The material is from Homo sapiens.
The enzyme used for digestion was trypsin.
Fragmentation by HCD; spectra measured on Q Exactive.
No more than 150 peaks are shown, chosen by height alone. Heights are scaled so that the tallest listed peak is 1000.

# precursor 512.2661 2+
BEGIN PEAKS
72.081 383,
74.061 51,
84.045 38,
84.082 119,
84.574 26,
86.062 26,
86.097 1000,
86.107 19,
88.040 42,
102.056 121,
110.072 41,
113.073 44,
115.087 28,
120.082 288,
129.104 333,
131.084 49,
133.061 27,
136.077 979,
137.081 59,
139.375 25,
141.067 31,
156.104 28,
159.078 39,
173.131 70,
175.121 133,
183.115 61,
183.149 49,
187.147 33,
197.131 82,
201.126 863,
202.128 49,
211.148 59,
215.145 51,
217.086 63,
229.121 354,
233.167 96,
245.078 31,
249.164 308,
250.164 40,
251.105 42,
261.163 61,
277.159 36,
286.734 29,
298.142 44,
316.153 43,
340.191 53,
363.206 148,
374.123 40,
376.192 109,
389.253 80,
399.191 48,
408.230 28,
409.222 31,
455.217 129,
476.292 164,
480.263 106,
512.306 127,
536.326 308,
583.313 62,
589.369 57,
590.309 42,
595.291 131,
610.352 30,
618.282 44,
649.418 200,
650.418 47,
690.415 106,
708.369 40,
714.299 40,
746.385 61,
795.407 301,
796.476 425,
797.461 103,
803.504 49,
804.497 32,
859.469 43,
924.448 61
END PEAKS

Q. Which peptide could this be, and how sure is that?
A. VESLDASFR
Probability: 99%

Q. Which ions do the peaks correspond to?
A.
y1: 175.121
y3: 409.222
y4: 480.263
y5: 595.291
y5^2: 298.142
y6: 708.369
y7: 795.407
y8: 924.448
b2: 229.121
b3: 316.153
a2: 201.126
int(AS-28): 131.084
int(AS-18): 141.067
int(AS): 159.078
int(ES): 217.086
imm(V): 72.081
imm(E-18): 84.045
imm(L/I): 86.097
imm(D): 88.040
imm(E): 102.056
imm(F): 120.082
a2 M+1: 202.128